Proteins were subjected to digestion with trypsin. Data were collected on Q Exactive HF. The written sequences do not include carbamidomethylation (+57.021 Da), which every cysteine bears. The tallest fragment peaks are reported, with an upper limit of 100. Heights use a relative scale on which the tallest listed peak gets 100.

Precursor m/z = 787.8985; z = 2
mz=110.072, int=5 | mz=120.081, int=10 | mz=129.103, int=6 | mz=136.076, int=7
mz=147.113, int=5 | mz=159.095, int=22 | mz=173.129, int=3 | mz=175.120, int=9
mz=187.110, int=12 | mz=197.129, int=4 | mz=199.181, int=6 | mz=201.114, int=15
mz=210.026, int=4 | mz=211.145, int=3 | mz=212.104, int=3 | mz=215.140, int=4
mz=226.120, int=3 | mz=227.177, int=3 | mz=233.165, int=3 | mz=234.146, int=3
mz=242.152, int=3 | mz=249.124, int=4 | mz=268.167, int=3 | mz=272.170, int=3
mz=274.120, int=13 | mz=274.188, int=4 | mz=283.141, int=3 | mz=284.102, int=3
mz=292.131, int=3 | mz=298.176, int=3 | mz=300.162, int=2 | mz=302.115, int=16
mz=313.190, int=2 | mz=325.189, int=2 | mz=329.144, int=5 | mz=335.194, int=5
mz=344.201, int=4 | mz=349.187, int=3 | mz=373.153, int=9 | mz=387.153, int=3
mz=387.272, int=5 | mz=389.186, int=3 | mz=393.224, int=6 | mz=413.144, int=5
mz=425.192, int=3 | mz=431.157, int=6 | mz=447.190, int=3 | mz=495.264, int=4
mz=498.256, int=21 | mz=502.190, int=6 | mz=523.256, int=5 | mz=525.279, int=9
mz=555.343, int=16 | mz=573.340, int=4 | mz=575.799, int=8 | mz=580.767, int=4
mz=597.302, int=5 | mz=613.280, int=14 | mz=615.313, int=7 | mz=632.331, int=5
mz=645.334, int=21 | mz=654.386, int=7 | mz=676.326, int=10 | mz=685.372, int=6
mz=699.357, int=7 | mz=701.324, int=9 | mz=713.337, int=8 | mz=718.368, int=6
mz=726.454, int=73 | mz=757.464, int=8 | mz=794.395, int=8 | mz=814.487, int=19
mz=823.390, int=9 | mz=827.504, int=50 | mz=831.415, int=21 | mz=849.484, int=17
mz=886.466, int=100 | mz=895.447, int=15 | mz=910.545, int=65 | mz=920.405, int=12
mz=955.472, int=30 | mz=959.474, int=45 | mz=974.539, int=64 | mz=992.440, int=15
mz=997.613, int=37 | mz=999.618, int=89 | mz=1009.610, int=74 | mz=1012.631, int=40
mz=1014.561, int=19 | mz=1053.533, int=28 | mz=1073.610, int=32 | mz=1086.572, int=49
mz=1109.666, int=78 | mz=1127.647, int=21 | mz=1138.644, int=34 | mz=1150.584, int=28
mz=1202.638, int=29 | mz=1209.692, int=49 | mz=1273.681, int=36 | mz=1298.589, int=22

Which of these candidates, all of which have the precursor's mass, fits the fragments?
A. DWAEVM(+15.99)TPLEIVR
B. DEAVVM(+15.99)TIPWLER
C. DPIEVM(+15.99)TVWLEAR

Option A. Per candidate, the matched b and y ions number 12 for A, 1 for B and 2 for C.

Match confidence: 99%
Peak annotations: 175.120 = y1, 274.188 = y2, 387.272 = y3, 726.454 = y6, 827.504 = y7, 974.539 = y8, 1073.610 = y9, 1202.638 = y10, 1273.681 = y11, 302.115 = b2, 373.153 = b3, 502.190 = b4, 910.545 = y8-CH4SO, 1009.610 = y9-CH4SO, 1138.644 = y10-CH4SO, 1209.692 = y11-CH4SO, 284.102 = b2-H2O, 274.120 = a2, 447.190 = int(AEVM(+15.99))